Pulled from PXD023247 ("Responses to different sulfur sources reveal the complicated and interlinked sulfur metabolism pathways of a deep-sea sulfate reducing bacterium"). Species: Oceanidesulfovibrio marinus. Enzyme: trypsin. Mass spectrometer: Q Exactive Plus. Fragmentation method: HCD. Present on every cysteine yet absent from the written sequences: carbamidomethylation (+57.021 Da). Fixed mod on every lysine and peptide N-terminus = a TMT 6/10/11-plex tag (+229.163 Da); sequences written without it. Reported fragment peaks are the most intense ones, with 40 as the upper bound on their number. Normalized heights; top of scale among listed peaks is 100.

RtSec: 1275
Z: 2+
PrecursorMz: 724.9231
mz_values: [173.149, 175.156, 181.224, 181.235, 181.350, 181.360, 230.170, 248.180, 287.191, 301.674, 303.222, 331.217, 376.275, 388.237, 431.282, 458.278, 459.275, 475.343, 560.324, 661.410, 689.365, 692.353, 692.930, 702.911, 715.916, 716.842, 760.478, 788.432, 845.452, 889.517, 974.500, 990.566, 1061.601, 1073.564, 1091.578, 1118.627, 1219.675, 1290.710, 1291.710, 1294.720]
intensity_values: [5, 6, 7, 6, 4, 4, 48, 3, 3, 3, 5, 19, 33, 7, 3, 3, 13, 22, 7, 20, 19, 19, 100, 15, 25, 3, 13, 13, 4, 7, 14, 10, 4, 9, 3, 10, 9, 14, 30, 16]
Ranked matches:
1) TGATEVGEVK (99%)
Modified residues: only the fixed ones
Formula: C57[13C]8H111N13[15N]2O21
Mass error: +2.0 ppm
Taxon: Oceanidesulfovibrio marinus
Order not fixed by the main ion series: none
Annotated peaks:
- 230.170: whole tag
- 303.222: a_1
- 331.217: b_1
- 376.275: y_1
- 388.237: b_2
- 431.282: a_3
- 459.275: b_3
- 475.343: y_2
- 560.324: b_4
- 661.410: y_4
- 689.365: b_5
- 715.916: precursor-H2O²⁺
- 760.478: y_5
- 788.432: b_6
- 845.452: b_7
- 889.517: y_6
- 974.500: b_8
- 990.566: y_7
- 1061.601: y_8
- 1073.564: b_9
- 1118.627: y_9